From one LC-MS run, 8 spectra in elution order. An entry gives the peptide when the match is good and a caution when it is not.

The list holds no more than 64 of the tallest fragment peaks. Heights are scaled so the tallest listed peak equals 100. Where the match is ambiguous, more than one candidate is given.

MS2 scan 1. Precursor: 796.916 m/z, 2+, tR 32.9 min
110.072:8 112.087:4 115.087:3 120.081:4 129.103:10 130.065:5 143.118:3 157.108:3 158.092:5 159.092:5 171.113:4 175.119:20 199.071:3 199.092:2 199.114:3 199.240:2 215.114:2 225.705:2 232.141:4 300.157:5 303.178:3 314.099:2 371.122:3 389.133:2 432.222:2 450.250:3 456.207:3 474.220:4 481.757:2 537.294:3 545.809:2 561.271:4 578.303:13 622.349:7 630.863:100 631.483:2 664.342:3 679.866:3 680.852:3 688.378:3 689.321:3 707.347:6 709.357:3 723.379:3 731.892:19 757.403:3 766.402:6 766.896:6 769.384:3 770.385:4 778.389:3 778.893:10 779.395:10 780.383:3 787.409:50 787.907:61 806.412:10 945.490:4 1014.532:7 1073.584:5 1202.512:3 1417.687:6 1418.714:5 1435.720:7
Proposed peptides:
#1 ESDGIKRVEQFAGR isolated at M+1, 0.99
Fragment matches: imm R-NH3 = 112.087, imm F = 120.081, int GI-CO = 143.118, y(1)-H2O = 157.108, y(1)-NH3 = 158.092, int GI = 171.113, y(1) = 175.119, b(2)-H2O = 199.071, y(2)-NH3 = 215.114, y(2) = 232.141, y(3) = 303.178, b(3)-H2O = 314.099, b(4)-H2O = 371.122, b(4) = 389.133, y(4) = 450.250, y(8)(2+) = 481.757, y(9)-NH3(2+) = 537.294, y(9)(2+) = 545.809, y(5)-NH3 = 561.271, y(5) = 578.303, y(11)-NH3(2+) = 622.349, y(11)(2+) = 630.863, y(12)-NH3(2+) = 679.866, b(12)(2+) = 680.852, y(12)(2+) = 688.378, y(6) = 707.347, b(13)(2+) = 709.357, y(13)-NH3(2+) = 723.379, y(13)(2+) = 731.892, b(7)-NH3 = 769.384, b(7)-NH3 13C = 770.385, prec-H2O(2+) = 787.409, prec-NH3(2+) = 787.907, y(7) = 806.412, y(8)-NH3 = 945.490, b(9) = 1014.532, y(9)-NH3 = 1073.584, b(13) = 1417.687

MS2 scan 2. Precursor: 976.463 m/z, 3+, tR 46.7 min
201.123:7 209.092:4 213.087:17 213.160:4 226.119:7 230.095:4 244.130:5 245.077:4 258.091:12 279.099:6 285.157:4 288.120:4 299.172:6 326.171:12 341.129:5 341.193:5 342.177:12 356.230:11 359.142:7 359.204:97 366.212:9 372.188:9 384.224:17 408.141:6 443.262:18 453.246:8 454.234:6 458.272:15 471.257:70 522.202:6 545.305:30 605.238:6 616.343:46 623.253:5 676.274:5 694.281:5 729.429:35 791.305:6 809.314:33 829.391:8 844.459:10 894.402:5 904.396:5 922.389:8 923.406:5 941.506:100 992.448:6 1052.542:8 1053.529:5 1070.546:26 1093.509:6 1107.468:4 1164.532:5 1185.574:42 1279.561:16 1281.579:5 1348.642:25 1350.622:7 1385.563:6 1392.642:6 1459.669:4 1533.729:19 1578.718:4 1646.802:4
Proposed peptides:
#1 DKGAVPC(+57.02)TYTADIGQYDEPDIASVPSR isolated at M+2, 0.99
Fragment matches: int PD = 213.087, b(2)-H2O = 226.119, int PC(+57.02)-CO = 230.095, b(2) = 244.130, int DE = 245.077, int PC(+57.02) = 258.091, int YD = 279.099, int TAD = 288.120, int IGQ = 299.172, int PDI = 326.171, y(3)-H2O = 341.193, y(3)-NH3 = 342.177, int KGAV = 356.230, y(3) = 359.204, b(4) = 372.188, int YDE = 408.141, a(5) = 443.262, b(5)-H2O = 453.246, b(5)-NH3 = 454.234, y(4) = 458.272, b(5) = 471.257, int PC(+57.02)TY = 522.202, y(5) = 545.305, y(6) = 616.343, int PC(+57.02)TYT = 623.253, y(7) = 729.429, b(8) = 829.391, y(8) = 844.459, y(9) = 941.506, b(9) = 992.448, y(10)-H2O = 1052.542, y(10)-NH3 = 1053.529, y(10) = 1070.546, b(10) = 1093.509, b(11) = 1164.532, y(11) = 1185.574, b(12) = 1279.561, y(12) = 1348.642, b(13) = 1392.642, y(13)-NH3 = 1459.669, y(14) = 1533.729, y(15) = 1646.802

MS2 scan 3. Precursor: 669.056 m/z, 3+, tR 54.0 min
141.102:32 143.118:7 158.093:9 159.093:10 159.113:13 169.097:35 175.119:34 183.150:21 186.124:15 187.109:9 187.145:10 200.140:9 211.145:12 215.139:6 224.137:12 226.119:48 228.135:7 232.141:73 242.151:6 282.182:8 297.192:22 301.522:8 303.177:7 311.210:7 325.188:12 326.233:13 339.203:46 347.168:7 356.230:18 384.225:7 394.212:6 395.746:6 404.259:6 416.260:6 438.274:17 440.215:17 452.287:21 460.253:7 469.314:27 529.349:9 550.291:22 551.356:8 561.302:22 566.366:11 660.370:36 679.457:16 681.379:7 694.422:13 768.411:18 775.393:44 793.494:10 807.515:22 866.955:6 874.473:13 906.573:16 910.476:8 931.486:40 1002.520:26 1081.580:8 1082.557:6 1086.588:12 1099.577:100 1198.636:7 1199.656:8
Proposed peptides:
#1 (+57.02)-IGKLPIQVPAGVDVTIDGR, 0.70
Fragment matches: int PA-CO = 141.102, a(1) = 143.118, y(1)-NH3 = 158.093, int PA = 169.097, y(1) = 175.119, int LP-CO = 183.150, int GK = 186.124, int TI-CO = 187.145, a(2) = 200.140, int LP = 211.145, int TI = 215.139, int PAG = 226.119, b(2) = 228.135, y(2) = 232.141, int IQ = 242.151, int QVP = 325.188, b(3)-NH3 = 339.203, y(3) = 347.168, b(3) = 356.230, b(7)-NH3(2+) = 395.746, b(7)(2+) = 404.259, int PIQV = 438.274, int PAGVD = 440.215, b(4)-NH3 = 452.287, y(4) = 460.253, b(4) = 469.314, y(11)(2+) = 550.291, y(5) = 561.302, b(5) = 566.366, y(6) = 660.370, b(6) = 679.457, y(7) = 775.393, b(7) = 807.515, y(8) = 874.473, b(8) = 906.573, y(9) = 931.486, y(10) = 1002.520, y(11)-H2O = 1081.580, y(11)-NH3 = 1082.557, y(11) = 1099.577, y(12) = 1198.636

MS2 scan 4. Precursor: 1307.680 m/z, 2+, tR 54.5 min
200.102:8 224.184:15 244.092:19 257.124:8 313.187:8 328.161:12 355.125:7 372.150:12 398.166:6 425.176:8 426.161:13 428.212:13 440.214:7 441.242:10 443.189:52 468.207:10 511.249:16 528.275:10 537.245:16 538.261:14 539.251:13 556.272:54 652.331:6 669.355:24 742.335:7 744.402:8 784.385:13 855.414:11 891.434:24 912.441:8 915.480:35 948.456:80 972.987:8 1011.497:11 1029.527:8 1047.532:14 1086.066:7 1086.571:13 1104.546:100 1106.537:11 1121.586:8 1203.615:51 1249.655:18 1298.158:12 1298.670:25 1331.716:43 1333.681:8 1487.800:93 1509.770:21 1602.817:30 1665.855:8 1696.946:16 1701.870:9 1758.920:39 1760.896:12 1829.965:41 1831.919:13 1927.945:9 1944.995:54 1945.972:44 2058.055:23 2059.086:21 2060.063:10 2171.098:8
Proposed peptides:
#1 DGAQALIDAGVDGVKVGVGPGSIC(+57.02)TTR isolated at M+1, 0.99
Fragment matches: int AQ = 200.102, b(3) = 244.092, int GAQ = 257.124, int QAL = 313.187, int GAQA = 328.161, b(4)-NH3 = 355.125, b(4) = 372.150, b(5)-H2O = 425.176, b(5)-NH3 = 426.161, b(5) = 443.189, a(6) = 528.275, y(4) = 537.245, b(6)-H2O = 538.261, b(6)-NH3 = 539.251, b(6) = 556.272, b(7)-NH3 = 652.331, b(7) = 669.355, y(15)(2+) = 744.402, b(8) = 784.385, b(9) = 855.414, y(8) = 891.434, b(10) = 912.441, y(19)(2+) = 915.480, y(9) = 948.456, y(20)(2+) = 972.987, b(11) = 1011.497, y(21)(2+) = 1029.527, y(10) = 1047.532, y(22)(2+) = 1086.066, y(22)(2+) 13C = 1086.571, y(11) = 1104.546, y(23)(2+) = 1121.586, y(12) = 1203.615, y(26)(2+) = 1249.655, prec-H2O(2+) = 1298.158, prec-NH3(2+) = 1298.670, y(13) = 1331.716, y(15) = 1487.800, b(16) = 1509.770, y(16) = 1602.817, b(18) = 1665.855, y(17) = 1701.870, y(18) = 1758.920, y(19) = 1829.965, y(20)-NH3 = 1927.945, y(20) = 1944.995, b(22)-H2O = 1945.972, y(21) = 2058.055, b(23)-H2O = 2059.086, b(23)-NH3 = 2060.063

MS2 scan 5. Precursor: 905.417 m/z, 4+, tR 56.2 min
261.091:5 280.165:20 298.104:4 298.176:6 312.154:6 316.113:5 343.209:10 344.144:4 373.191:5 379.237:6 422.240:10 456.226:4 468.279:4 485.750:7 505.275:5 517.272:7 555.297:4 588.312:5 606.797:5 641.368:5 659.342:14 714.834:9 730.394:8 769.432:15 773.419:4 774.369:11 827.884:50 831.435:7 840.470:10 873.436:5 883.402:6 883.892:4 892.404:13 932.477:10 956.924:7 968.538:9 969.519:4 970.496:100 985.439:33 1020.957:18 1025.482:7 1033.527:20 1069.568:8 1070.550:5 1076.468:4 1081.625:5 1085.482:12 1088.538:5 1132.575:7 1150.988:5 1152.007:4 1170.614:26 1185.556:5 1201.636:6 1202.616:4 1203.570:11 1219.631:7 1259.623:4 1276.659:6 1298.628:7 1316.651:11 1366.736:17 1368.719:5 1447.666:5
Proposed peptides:
#1 EADEVN(+0.98)ARFVALMEAGEEPESEAAMAAAEEHRR isolated at M+2, 0.90
Fragment matches: b(3)-H2O = 298.104, b(3) = 316.113, int DEV = 344.144, y(3) = 468.279, y(11)(2+) = 606.797, y(13)(2+) = 714.834, y(15)(2+) = 827.884, y(16)-H2O(2+) = 883.402, y(16)-NH3(2+) = 883.892, y(16)(2+) = 892.404, y(17)(2+) = 956.924, y(18)(2+) = 985.439, y(19)(2+) = 1020.957, y(20)-H2O(2+) = 1076.468, y(20)(2+) = 1085.482, y(21)(2+) = 1150.988, b(11)-H2O = 1185.556, b(11) = 1203.570, b(12)-H2O = 1298.628, b(12) = 1316.651

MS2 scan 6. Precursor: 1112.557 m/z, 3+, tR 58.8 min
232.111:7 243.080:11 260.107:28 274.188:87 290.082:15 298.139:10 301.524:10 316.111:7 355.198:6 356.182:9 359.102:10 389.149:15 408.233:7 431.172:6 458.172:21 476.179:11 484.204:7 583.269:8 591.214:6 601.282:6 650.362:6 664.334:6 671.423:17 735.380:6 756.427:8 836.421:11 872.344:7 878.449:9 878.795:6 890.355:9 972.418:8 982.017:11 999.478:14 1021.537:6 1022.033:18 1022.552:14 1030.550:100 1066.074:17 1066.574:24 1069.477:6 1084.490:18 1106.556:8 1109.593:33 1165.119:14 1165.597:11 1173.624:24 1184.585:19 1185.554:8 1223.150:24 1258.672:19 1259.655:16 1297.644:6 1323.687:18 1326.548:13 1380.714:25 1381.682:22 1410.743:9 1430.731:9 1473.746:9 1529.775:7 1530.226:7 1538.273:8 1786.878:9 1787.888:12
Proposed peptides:
#1 VC(+57.02)ESVDEAVQSAPPGRIELIANYTAFQDVR isolated at M+1, 0.99
Fragment matches: a(2) = 232.111, b(2) = 260.107, y(2) = 274.188, int C(+57.02)E = 290.082, b(3) = 389.149, int PPGR = 408.233, b(4)-H2O = 458.172, b(4) = 476.179, int PPGRIE = 650.362, y(5) = 664.334, y(6) = 735.380, y(7) = 836.421, b(8)-H2O = 872.344, b(8) = 890.355, y(17)(2+) = 982.017, y(8) = 999.478, y(18)-H2O(2+) = 1021.537, y(18)-NH3(2+) = 1022.033, y(18)(2+) = 1030.550, y(19)(2+) = 1066.074, y(19)(2+) 13C = 1066.574, prec-NH3(3+) = 1106.556, y(20)(2+) = 1109.593, y(21)-NH3(2+) = 1165.119, y(21)(2+) = 1173.624, y(10) = 1184.585, y(22)(2+) = 1223.150, y(23)(2+) = 1258.672, y(11) = 1297.644, y(25)(2+) = 1380.714, y(12) = 1410.743, b(27)(2+) = 1473.746, y(28)-NH3(2+) = 1529.775, y(28)(2+) = 1538.273

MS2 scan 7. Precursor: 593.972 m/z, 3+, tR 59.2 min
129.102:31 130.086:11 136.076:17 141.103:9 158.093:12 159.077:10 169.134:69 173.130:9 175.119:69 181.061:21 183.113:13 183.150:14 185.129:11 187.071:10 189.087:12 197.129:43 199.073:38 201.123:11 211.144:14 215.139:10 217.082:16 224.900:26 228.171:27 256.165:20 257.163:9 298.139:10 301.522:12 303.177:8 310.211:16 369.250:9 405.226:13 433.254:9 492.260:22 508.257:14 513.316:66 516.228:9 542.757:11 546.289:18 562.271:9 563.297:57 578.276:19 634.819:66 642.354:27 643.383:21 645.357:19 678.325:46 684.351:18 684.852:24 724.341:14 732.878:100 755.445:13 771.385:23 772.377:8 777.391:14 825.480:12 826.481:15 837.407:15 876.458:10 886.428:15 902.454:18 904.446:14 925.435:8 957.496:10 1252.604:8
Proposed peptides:
#1 ESVPVLAGEVVDASVMR with a sodium ion in place of a proton (+21.982 Da); the site is not settled, 0.90
Fragment matches: y(1)-NH3 = 158.093, int AS = 159.077, int VP-CO = 169.134, y(1) = 175.119, int LA = 185.129, int DA = 187.071, a(2) = 189.087, int VP = 197.129, b(2)-H2O = 199.073, b(2) = 217.082, b(3)-H2O = 298.139, int PVL = 310.211, y(3) = 405.226, y(4) = 492.260, y(10)(2+) = 542.757, y(5) = 563.297, y(11)(2+) = 578.276, y(12)(2+) = 634.819, y(6) = 678.325, y(13)(2+) = 684.351, y(13)(2+) 13C = 684.852, y(14)(2+) = 732.878, y(7) = 777.391, y(8) = 876.458, b(9)-H2O = 886.428, b(9) = 904.446

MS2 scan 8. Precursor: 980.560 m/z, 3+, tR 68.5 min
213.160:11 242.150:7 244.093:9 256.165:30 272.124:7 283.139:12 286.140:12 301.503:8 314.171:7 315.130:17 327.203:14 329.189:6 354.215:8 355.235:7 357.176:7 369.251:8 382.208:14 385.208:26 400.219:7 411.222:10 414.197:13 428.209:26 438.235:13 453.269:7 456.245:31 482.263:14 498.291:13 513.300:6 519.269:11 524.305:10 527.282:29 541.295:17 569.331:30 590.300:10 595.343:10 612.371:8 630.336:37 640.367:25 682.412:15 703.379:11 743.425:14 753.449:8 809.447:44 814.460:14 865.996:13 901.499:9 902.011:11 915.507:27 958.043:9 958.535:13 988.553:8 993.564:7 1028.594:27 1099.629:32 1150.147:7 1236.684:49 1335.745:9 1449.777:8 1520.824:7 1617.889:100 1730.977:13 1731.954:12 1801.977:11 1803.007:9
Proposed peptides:
#1 VLGDAAIIEAALALPANVHALTALPGFGPR isolated at M+1, 0.99
Fragment matches: b(2) = 213.160, int GDA = 244.093, int AAI = 256.165, int EAA = 272.124, int PAN = 283.139, int LGD = 286.140, int IEA = 314.171, int GDAA = 315.130, int AALA = 327.203, y(3) = 329.189, int LGDA = 357.176, int AAII = 369.251, int PANV = 382.208, b(4) = 385.208, b(5)-H2O = 438.235, b(5) = 456.245, int PANVH = 519.269, b(6) = 527.282, int PANVHA = 590.300, a(7) = 612.371, y(6) = 630.336, b(7) = 640.367, y(7) = 743.425, b(8) = 753.449, y(16)(2+) = 809.447, y(8) = 814.460, y(17)(2+) = 865.996, y(18)(2+) = 901.499, y(9) = 915.507, y(19)(2+) = 958.043, y(20)(2+) = 993.564, y(10) = 1028.594, y(11) = 1099.629, y(23)(2+) = 1150.147, y(12) = 1236.684, y(13) = 1335.745, y(14) = 1449.777, y(15) = 1520.824, y(16) = 1617.889, y(17) = 1730.977, y(18) = 1801.977

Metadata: The specimen is from Streptomyces peucetius subsp. caesius. Cleaved with trypsin. Mass spectrometer: Q Exactive HF. Fragmentation method: HCD.